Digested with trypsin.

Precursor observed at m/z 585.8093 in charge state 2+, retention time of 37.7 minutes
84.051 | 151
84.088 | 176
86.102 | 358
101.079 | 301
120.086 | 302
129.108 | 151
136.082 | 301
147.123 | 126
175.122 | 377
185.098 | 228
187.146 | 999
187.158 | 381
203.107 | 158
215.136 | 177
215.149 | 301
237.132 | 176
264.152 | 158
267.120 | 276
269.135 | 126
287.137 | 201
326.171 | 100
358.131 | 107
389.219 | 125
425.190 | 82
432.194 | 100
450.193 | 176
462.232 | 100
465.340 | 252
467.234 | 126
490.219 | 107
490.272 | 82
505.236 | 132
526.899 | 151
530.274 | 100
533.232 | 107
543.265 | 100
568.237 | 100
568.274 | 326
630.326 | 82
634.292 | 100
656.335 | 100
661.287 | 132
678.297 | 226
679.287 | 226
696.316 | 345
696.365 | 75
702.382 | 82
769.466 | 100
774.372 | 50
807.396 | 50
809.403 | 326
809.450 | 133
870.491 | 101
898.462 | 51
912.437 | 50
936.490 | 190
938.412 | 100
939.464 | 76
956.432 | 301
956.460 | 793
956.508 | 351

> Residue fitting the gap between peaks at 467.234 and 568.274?
gap=101.040; residue=threonine (T); residue mass=101.048

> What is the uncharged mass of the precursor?
The calculation (m/z − 1.00728) × 2 returns 1169.604 Da.

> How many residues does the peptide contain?
Its length is 9 residues.

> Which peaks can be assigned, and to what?
175.122 [y_1] | 467.234 [y_3] | 568.274 [y_4] | 696.316 [y_5] | 809.403 [y_6] | 956.460 [y_7] | 215.136 [b_2] | 287.137 [y_2-NH3] | 450.193 [y_3-NH3] | 678.297 [y_5-H2O] | 679.287 [y_5-NH3] | 939.464 [y_7-NH3] | 187.146 [a_2] | 389.219 [internal FLQ]

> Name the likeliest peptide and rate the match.
TIFLQTYER
How sure: 0.99

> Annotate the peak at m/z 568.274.
At m/z 568.274 the ion is y_4, which denotes the last 4 residues (TYER), charge 1+.

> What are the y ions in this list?
y1, y3, y4, y5, y6 and y7.

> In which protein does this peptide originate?
Diaminopimelate epimerase (dapF, O25290, Helicobacter pylori), residues 192 to 200.